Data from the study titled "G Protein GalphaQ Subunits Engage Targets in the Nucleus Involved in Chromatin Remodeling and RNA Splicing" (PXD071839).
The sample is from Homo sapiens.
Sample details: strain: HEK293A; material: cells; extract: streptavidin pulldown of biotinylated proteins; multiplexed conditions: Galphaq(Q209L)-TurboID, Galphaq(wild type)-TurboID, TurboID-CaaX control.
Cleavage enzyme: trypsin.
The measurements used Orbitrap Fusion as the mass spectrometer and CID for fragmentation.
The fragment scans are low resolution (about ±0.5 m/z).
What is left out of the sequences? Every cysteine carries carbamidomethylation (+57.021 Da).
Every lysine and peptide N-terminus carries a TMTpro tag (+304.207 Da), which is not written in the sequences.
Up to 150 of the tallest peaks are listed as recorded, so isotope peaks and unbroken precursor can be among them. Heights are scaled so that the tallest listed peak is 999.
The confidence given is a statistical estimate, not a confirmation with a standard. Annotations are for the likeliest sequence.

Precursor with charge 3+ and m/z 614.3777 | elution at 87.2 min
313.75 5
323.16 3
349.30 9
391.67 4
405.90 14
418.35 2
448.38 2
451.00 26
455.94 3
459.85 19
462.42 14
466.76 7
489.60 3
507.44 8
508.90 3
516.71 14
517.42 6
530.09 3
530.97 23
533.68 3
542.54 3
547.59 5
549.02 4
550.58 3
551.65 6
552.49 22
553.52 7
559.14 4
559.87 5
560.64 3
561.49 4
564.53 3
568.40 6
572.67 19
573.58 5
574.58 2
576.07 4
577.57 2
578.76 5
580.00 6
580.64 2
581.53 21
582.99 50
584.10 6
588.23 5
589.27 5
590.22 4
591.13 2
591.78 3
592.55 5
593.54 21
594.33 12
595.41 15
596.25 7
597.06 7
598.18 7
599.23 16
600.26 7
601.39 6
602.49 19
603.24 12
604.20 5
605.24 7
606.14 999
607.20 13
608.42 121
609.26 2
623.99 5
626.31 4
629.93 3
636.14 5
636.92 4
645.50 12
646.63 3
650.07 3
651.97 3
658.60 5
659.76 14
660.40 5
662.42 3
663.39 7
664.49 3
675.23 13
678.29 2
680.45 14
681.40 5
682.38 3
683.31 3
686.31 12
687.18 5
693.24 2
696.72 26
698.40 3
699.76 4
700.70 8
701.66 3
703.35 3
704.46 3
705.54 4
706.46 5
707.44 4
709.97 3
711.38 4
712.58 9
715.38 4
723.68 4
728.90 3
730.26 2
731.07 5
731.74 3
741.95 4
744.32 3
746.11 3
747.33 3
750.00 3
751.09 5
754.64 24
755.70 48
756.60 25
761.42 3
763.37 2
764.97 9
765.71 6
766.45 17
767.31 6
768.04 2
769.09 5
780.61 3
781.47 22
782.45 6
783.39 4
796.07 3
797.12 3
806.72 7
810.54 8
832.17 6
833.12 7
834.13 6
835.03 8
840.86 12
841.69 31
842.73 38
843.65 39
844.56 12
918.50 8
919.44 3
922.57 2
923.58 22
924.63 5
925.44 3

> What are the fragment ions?
552.49 is y2 +TK; 781.47 is y4 +TQ; 923.58 is b6; 530.97 is b7(2+) +H; 581.53 is b8(2+) +T; 553.52 is y2 isotope; 782.45 is y4 isotope; 924.63 is b6 isotope

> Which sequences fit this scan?
LAHALLHTQTK - 99%

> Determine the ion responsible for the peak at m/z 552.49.
m/z 552.49 represents y2, namely the last 2 residues (TK), charge 1+.

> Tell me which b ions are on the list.
b6, b7 and b8.